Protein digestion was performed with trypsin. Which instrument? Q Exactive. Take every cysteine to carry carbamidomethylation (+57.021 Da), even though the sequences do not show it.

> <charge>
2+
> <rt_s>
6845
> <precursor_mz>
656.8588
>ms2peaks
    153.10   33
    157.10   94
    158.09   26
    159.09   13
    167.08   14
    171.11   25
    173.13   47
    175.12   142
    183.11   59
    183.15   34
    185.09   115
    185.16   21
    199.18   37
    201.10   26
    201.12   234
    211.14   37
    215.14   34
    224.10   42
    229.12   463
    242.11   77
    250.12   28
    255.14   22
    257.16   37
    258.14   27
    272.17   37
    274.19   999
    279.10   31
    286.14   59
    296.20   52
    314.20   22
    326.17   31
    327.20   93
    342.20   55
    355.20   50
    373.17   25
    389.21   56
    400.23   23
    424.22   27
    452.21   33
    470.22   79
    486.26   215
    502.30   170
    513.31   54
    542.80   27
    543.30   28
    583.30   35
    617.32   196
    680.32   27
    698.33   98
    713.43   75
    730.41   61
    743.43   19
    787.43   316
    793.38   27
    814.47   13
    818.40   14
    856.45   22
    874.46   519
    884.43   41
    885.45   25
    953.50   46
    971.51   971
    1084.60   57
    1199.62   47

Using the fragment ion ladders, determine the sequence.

Precursor at m/z 656.8588 and 2+, hence neutral mass 1311.703 Da.

y fragments, read from the C-terminus, starting with one water and one proton (19.018):
y1 175.12: +156.10 = R
y2 274.19: +99.07 = V
y3 389.21: +115.02 = D
y4 502.30: +113.09 = L/I
y5 617.32: +115.02 = D
y6 730.41: +113.09 = L/I
y7 787.43: +57.02 = G
y8 874.46: +87.03 = S
y9 971.51: +97.05 = P
y10 1084.60: +113.09 = L/I
y11 1199.62: +115.02 = D
Taking the last y ion from MH+ leaves 113.09 = L/I

b ladder as read from the N-terminus, with a proton (1.007) as the base:
b2 229.12: +228.11 = a gap that fits D + L/I, or E + V, or M + P (order open)
b3 342.20: +113.08 = L/I
b(n) 583.30: +241.10 = a gap of unknown composition

LDLPSGIDIDVR matches; calculated mass 1311.703 Da. Telling L from I takes more than these masses.

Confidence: very strong, 99%
Assigned peaks: {"int(PS-CO)": 157.10, "y1-NH3": 158.09, "int(PS-H2O)": 167.08, "int(GI)": 171.11, "y1": 175.12, "int(LP-CO)": 183.15, "int(PS)": 185.09, "a2": 201.12, "int(LP)": 211.14, "int(PSG-H2O)": 224.10, "b2": 229.12, "int(PSG)": 242.11, "y2-NH3": 257.16, "int(SGI)": 258.14, "y2": 274.19, "int(GID)": 286.14, "a3": 314.20, "int(DLP)": 326.17, "b3": 342.20, "int(SGID)": 373.17, "y3": 389.21, "int(PSGID)": 470.22, "y9 2+": 486.26, "y4": 502.30, "y10 2+": 542.80, "y10 2+ iso1": 543.30, "b6": 583.30, "y5": 617.32, "y6": 730.41, "y7": 787.43, "y8-H2O": 856.45, "y8": 874.46, "y9-H2O": 953.50, "y9": 971.51, "y10": 1084.60, "y11": 1199.62}